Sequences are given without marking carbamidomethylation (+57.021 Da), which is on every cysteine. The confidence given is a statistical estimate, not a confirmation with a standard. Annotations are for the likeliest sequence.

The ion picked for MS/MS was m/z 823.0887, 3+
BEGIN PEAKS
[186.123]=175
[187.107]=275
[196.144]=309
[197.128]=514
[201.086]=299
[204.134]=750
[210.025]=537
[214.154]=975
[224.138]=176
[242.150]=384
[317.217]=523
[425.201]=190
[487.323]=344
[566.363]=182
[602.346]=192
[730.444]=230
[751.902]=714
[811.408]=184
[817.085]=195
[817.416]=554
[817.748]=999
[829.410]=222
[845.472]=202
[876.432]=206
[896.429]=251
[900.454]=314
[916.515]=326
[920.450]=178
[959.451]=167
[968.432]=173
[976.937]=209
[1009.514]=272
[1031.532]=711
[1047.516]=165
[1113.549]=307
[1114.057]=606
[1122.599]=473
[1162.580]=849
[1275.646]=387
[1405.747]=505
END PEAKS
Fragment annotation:
m/z 204.134: y2 +GK
m/z 317.217: y3 +I
m/z 487.323: y5 +GI
m/z 602.346: y6 +D
m/z 730.444: y7 +K
m/z 845.472: y8 +D
m/z 916.515: y9 +A
m/z 1031.532: y10 +D
m/z 1162.580: y11 +M
m/z 1275.646: y12 +L
m/z 811.408: y15++ +AFQ
m/z 1113.549: y20++
m/z 242.150: b2 +QI
m/z 186.123: y2-H2O
m/z 187.107: y2-NH3
m/z 224.138: b2-H2O
m/z 425.201: b4-NH3
m/z 829.410: b7-NH3
m/z 900.454: b8-NH3
m/z 1047.516: b9-NH3
m/z 214.154: a2
m/z 817.085: precursor-H2O+++
m/z 817.416: precursor-NH3+++
m/z 201.086: AE internal
m/z 817.748: precursor-NH3+++ isotope
m/z 1114.057: y20++ isotope
Top hit: QIAEFKEAFQLMDADKDGIIGK
Posterior probability: 0.99
Calculated monoisotopic mass: 2466.2465 Da; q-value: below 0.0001; Taxon: Drosophila melanogaster; Order taken from the database: Q1-I2, A3-E7, A8-Q10, G18-I19, G21-K22

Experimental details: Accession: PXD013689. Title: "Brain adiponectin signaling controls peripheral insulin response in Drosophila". The sample was sourced from Drosophila melanogaster. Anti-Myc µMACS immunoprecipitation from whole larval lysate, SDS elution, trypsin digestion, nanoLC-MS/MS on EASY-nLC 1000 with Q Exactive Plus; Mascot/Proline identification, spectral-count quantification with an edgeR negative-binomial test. Conditions of this sample: material: whole larvae lysate; extract: anti-Myc immunoprecipitation. The digestion used trypsin.